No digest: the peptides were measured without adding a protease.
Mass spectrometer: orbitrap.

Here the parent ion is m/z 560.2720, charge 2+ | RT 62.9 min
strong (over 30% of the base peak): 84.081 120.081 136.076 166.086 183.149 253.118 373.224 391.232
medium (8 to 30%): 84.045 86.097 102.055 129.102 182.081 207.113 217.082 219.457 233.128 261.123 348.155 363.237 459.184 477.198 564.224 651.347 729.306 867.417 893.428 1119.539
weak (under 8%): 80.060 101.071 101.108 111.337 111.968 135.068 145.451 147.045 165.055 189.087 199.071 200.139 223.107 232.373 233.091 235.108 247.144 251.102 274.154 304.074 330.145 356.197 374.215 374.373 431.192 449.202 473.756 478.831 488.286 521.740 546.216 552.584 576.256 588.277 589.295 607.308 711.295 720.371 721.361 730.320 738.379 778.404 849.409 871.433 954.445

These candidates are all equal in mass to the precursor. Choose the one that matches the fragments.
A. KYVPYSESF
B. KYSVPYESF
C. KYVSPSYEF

The answer is A. b and y ions matched in the spectrum: 9 for A, 5 for B and 4 for C.

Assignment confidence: 0.99
Ions assigned: 166.086 -> y1, 253.118 -> y2, 729.306 -> y6, 391.232 -> b3, 488.286 -> b4, 651.347 -> b5, 738.379 -> b6, 867.417 -> b7, 954.445 -> b8, 235.108 -> y2-H2O, 711.295 -> y6-H2O, 274.154 -> b2-H2O, 373.224 -> b3-H2O, 720.371 -> b6-H2O, 849.409 -> b7-H2O, 101.108 -> a1, 363.237 -> a3, 189.087 -> int SE-CO, 199.071 -> int SE-H2O, 217.082 -> int SE, 223.107 -> int YS-CO, 233.091 -> int YS-H2O, 233.128 -> int PY-CO, 251.102 -> int YS, 261.123 -> int PY, 330.145 -> int PYS-H2O, 348.155 -> int PYS, 477.198 -> int PYSE, 564.224 -> int PYSES, 84.045 -> Imm-E-H2O, 84.081 -> Imm-K-NH3, 102.055 -> Imm-E, 120.081 -> Imm-F, 136.076 -> Imm-Y